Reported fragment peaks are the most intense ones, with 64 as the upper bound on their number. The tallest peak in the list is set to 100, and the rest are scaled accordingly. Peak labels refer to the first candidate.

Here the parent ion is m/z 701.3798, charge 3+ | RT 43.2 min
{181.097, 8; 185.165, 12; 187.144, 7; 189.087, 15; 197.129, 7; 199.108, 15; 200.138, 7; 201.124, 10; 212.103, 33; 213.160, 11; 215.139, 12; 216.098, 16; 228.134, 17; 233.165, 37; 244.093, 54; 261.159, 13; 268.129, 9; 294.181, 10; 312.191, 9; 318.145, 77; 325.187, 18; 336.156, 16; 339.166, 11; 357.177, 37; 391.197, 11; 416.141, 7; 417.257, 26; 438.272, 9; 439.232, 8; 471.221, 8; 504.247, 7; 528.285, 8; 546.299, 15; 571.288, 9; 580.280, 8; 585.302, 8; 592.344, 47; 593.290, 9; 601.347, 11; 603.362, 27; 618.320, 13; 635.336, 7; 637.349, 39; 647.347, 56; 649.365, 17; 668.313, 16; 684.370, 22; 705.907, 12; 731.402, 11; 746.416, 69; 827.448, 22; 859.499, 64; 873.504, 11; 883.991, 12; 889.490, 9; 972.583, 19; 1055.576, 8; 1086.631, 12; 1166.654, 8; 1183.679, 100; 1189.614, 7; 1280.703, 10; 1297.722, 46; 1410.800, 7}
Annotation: 417.257 y4 | 546.299 y5 | 647.347 y6 | 746.416 y7 | 859.499 y8 | 972.583 y9 | 1086.631 y10 | 1183.679 y11 | 592.344 y11^2+ | 1297.722 y12 | 649.365 y12^2+ | 1410.800 y13 | 705.907 y13^2+ | 827.448 y15^2+ | 883.991 y16^2+ | 189.087 b2 | 336.156 b3 | 528.285 y5-H2O | 1166.654 y11-NH3 | 1280.703 y12-NH3 | 318.145 b3-H2O | 185.165 IV-CO internal | 200.138 IN-CO internal | 201.124 VT internal | 212.103 NP internal | 213.160 IV internal | 216.098 NE-CO internal | 228.134 IN internal | 233.165 FI-CO internal | 244.093 NE internal | 261.159 FI internal | 325.187 INP internal | 339.166 INE-H2O internal | 357.177 INE internal | 438.272 PNII internal | 439.232 INPN internal | 471.221 NEIN internal | 504.247 FINE internal
Likeliest peptide: STFINEINPNIIVTEGGRK
Reliability: 99%
PTMs: none; Formula: C92H152N26O30; Monoisotopic mass: 2101.1168 Da; Mass error: +0.4 ppm; Explained intensity: 76%; Source protein: DNA 3'-5' helicase (uvrD, Q8KFI3); Organism: Chlorobaculum tepidum; Order taken from the database: S1-T2, N5-E6, G16-K19

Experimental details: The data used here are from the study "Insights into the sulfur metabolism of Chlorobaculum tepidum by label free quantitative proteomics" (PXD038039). Origin (species): Chlorobaculum tepidum TLS. Sample details: material: extracellular sulfur globules; time: 40 hours post incubation. The digestion used trypsin. The method of fragmentation was HCD.